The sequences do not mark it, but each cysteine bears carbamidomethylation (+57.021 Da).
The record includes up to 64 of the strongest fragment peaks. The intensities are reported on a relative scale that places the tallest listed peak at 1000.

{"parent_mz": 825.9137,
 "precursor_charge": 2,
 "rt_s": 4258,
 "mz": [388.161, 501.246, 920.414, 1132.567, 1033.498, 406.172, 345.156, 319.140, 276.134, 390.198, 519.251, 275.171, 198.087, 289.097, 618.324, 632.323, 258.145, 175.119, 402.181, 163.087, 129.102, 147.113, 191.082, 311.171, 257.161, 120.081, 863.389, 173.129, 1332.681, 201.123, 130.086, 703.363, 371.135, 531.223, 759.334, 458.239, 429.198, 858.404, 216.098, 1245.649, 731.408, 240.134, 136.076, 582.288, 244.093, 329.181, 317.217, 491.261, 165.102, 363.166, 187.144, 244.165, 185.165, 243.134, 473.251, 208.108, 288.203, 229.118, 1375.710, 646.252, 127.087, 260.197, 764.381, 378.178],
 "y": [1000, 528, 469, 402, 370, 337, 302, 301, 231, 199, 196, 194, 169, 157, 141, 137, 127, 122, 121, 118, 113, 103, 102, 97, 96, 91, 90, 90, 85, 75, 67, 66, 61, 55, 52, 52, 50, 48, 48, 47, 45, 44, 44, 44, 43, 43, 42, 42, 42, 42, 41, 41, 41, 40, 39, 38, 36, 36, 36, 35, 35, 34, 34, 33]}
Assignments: 147.113 = y1, 275.171 = y2, 390.198 = y3, 632.323 = y5, 703.363 = y6, 863.389 = y7, 920.414 = y8, 1033.498 = y9, 1245.649 = y11, 1332.681 = y12, 191.082 = b1, 319.140 = b2, 406.172 = b3, 519.251 = b4, 618.324 = b5, 731.408 = b6, 129.102 = y1-H2O, 130.086 = y1-NH3, 257.161 = y2-H2O, 258.145 = y2-NH3, 388.161 = b3-H2O, 501.246 = b4-H2O, 163.087 = a1, 378.178 = a3, 491.261 = a4, 173.129 = internal SI-CO, 198.087 = internal QS-H2O, 201.123 = internal SI, 216.098 = internal QS, 243.134 = internal LE, 244.093 = internal DQ, 289.097 = internal GCA, 311.171 = internal QSI-H2O, 329.181 = internal QSI, 345.156 = internal CAL, 402.181 = internal IGCA, 429.198 = internal ALED, 120.081 = Imm-F
Sequence: (+43.01)-FQSIVIGCALEDQK [almost certain, 99%]
Mods: carbamylation on the N-terminus; Chemical formula: C71H115N19O24S; Theoretical neutral mass: 1649.8083 Da; Mass error: +2.7 ppm; Share of listed intensity explained: 79%; Source protein: BAG family molecular chaperone regulator 2 (BAG2, O95816); Protein positions: 155-168; Species: Homo sapiens; Neutral mass: 1649.813 Da; Residues whose order the peaks leave open: L10-E11

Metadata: This one is from Homo sapiens. Experimental condition: clinical group: histologically normal; time: adult; material: CD4+ T cells; extract: basic reversed-phase peptide fractionation; method: basic reversed-phase fractionation, LTQ Orbitrap Elite; fraction: 18. Proteins were digested with trypsin. Frag. method: HCD.